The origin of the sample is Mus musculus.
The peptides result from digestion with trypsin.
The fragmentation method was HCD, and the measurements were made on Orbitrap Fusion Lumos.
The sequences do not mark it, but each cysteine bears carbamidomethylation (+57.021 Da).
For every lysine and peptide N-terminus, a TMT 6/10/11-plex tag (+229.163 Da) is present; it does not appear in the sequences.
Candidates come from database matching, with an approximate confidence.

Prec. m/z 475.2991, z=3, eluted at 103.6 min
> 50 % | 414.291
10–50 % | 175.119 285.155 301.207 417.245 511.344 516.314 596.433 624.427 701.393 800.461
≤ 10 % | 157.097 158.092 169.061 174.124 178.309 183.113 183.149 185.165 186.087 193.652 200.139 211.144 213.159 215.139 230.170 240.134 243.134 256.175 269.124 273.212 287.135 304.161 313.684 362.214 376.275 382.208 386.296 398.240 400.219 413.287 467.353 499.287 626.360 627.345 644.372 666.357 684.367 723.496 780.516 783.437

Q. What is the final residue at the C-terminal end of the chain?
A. Arginine (R).

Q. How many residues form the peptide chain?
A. Residue count: 11.

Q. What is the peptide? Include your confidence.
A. AIPIVGQVLER [near certain]

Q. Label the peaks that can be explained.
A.
414.291	b(2)
624.427	b(4)
701.393	y(6)
301.207	b(1)
800.461	y(7)
175.119	y(1)
417.245	y(3)
516.314	y(4)
596.433	a(4)
511.344	b(3)
285.155	int VGQ
386.296	a(2)
186.087	int GQ
230.170	intact tag
644.372	y(5)
304.161	y(2)
400.219	y(3)-NH3
273.212	a(1)
287.135	y(2)-NH3
684.367	y(6)-NH3
243.134	int LE
627.345	y(5)-NH3
313.684	y(5)-H2O²⁺
215.139	int LE-CO
183.149	int IP-CO
185.165	int IV-CO
723.496	b(5)
499.287	y(4)-NH3
211.144	int IP
158.092	y(1)-NH3
213.159	int IV
626.360	y(5)-H2O
157.097	int VG
780.516	b(6)
398.240	int IVGQ
783.437	y(7)-NH3

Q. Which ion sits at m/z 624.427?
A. Ion: b(4). m/z: 624.427. Corresponds to the first 4 residues (AIPI), charge 1+.

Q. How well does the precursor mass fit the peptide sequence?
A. The theoretical m/z is 475.2993, which gives an error of -0.5 ppm.